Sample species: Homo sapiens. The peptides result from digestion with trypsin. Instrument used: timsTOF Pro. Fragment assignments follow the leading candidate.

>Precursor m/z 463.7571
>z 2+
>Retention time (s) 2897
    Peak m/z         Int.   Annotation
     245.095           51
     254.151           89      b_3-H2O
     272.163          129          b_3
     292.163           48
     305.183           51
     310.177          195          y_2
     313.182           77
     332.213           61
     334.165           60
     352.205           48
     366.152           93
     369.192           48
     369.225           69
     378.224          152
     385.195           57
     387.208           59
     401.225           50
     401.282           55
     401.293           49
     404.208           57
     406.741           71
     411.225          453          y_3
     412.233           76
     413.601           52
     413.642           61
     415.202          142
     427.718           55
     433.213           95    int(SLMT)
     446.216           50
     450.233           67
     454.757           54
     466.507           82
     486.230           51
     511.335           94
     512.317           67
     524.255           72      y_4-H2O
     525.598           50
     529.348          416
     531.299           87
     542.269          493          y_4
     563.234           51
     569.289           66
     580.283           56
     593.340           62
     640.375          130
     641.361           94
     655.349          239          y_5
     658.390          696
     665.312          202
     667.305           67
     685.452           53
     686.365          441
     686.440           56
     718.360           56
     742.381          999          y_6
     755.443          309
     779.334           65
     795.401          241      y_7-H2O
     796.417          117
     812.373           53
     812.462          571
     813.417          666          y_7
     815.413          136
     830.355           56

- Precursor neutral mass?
  925.500 Da, found by subtracting 1.00728 from the m/z and multiplying the difference by 2.

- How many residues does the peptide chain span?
  Peptide length = 8 residues.

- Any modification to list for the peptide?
  No modifications to list.

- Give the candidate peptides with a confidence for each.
  LASLMTYK
Match confidence: 99%
Competing matches: none in contention

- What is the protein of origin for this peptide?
  Glutamate dehydrogenase 2, mitochondrial (GLUD2, P49448), residues 164 to 171 (not unique: other genes encoding it, 1).

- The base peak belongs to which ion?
  At m/z 742.381 the ion is y_6, which denotes the last 6 residues (SLMTYK), charge 1+.